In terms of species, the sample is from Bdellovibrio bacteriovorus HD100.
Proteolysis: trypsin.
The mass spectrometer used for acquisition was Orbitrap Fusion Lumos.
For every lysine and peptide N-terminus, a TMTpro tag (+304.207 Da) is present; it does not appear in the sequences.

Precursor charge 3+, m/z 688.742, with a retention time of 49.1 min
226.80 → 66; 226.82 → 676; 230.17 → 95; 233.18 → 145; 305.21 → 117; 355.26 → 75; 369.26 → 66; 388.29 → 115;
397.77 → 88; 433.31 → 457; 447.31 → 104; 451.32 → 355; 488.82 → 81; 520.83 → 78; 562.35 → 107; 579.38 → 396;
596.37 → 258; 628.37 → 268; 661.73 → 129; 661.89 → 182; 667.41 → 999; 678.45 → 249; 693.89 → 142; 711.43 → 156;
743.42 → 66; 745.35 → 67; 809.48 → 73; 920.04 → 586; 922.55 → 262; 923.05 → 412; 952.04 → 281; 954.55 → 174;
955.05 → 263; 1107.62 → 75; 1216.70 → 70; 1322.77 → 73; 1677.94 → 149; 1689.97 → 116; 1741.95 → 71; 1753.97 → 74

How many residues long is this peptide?
10 amino acid residues.

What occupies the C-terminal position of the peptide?
Lysine, K.

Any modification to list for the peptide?
Yes, specifically oxidation on M4.

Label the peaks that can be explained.
451.32 y1 +K
579.38 y2 +Q
678.45 y3 +V
809.48 y4 +M
369.26 b1^2+ +K
397.77 b2^2+ +G
447.31 b3^2+ +V
520.83 b4^2+ +M(ox)
628.37 b6^2+ +TN
693.89 b7^2+ +M
743.42 b8^2+ +V
433.31 y1-H2O
562.35 y2-NH3
1107.62 y7-CH4SO
1322.77 b7-CH4SO
667.41 precursor-CH4SO^3+
305.21 whole tag

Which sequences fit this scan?
KGVM(ox)TNMVQK
Reliability: 0.99

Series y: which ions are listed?
y1, y2, y3 and y4.

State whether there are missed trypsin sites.
Uncut after K1; total 1.